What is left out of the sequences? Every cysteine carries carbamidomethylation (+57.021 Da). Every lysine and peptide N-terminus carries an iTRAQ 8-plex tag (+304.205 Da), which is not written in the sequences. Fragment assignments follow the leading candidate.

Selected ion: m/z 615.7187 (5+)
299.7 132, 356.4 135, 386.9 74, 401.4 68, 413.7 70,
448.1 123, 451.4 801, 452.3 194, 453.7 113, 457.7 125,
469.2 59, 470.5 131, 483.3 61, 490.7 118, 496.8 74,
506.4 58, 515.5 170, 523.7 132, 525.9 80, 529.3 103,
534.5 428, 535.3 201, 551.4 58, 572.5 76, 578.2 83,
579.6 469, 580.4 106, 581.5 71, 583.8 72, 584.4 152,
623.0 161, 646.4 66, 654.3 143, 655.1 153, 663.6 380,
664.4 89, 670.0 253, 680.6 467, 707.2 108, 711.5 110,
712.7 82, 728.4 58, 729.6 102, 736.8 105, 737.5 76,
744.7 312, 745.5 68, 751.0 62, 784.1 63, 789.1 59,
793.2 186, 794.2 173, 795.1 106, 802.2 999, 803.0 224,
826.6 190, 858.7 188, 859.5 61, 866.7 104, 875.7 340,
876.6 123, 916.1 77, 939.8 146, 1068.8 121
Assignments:
451.4,y1 +K
711.5,y3 +LM[+15.9949]
356.4,y3^2+
826.6,y4 +D
470.5,y5^2+ +L
663.6,y8^2+ +QEE
858.7,y11^2+ +QDF
916.1,y12^2+ +D
551.4,b2 +FV
401.4,b4^2+ +HL
515.5,b6^2+ +LD
579.6,b7^2+ +Q
623.0,b8^2+ +S
680.6,b9^2+ +D
744.7,b10^2+ +Q
802.2,b11^2+ +D
875.7,b12^2+ +F
793.2,b11-H2O^2+
866.7,b12-H2O^2+
939.8,b13^2+ or y5
1068.8,y6 or b15^2+
Suggested sequence: FVHLLDQSDQDFQEELDLM[+15.9949]K
Confidence: 99%
Other candidates: none
Modifications: oxidation on M19
Monoisotopic mass: 3073.5528 Da
Matched intensity: 53%
From protein: IQ motif containing GTPase activating protein 1 (Iqgap1, A0A8I6AJK7)
Protein positions: 991-1010
Order not shown by the fragments: F1-V2, H3-L4, L5-D6, Q13-E15, L18-M19

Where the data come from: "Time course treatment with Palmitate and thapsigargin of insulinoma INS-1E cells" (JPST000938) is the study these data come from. The biological source of the sample is Rattus rattus. Experimental condition: material: INS-1E insulinoma cells; strain: INS-1E. Digestion: trypsin. MS instrument: LTQ Orbitrap Velos | fragmentation: CID. Expect fragment mass errors of up to 0.5 m/z.